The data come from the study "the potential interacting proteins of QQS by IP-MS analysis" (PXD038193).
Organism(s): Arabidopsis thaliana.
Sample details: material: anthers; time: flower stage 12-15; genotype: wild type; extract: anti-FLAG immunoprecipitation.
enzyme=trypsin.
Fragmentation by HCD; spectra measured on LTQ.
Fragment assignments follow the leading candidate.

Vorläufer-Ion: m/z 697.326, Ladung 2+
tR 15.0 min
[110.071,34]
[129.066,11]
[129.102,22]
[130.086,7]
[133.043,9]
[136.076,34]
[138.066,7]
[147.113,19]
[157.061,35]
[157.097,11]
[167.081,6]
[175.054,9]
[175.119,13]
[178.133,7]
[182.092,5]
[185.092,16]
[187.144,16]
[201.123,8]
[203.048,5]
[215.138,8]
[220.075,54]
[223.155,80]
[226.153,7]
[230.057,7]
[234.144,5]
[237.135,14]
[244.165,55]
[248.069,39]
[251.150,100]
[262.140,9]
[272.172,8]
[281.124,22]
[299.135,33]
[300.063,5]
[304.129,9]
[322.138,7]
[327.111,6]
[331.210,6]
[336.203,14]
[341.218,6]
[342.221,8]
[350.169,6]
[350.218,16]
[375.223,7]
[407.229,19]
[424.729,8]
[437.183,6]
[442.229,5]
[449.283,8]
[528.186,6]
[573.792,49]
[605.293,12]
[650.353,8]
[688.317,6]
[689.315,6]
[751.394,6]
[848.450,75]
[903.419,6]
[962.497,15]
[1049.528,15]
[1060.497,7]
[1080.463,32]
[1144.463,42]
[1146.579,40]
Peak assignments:
147.113 y1 +K
244.165 y2 +P
407.229 y3 +Y
650.353 y6 +GSV
751.394 y7 +T
848.450 y8 +P
424.729 y8 2+
962.497 y9 +N
1049.528 y10 +S
1146.579 y11 +P
573.792 y11 2+
248.069 b2 +C(cam)S
129.102 y1-H2O
130.086 y1-NH3
226.153 y2-H2O
230.057 b2-H2O
327.111 b3-H2O
528.186 b5-H2O
133.043 a1
220.075 a2
688.317 precursor-H2O 2+
157.097 int(SP-CO)
167.081 int(SP-H2O)
185.092 int(SP)
281.124 int(PSN-H2O)
299.135 int(PSN)
350.169 int(SVY)
442.229 int(PTGSV)
605.293 int(PTGSVY)
136.076 imm Y
Putative peptide: C(cam)SPSNPTGSVYPK
Assignment confidence: 99%
PTMs: carbamidomethylation on C1; Elemental formula: C59H92N16O21S; Monoisotopic mass: 1392.6344 Da; Explained intensity: 53%; Cleavages seen: 9 of 12; Neutral mass: 1392.637 Da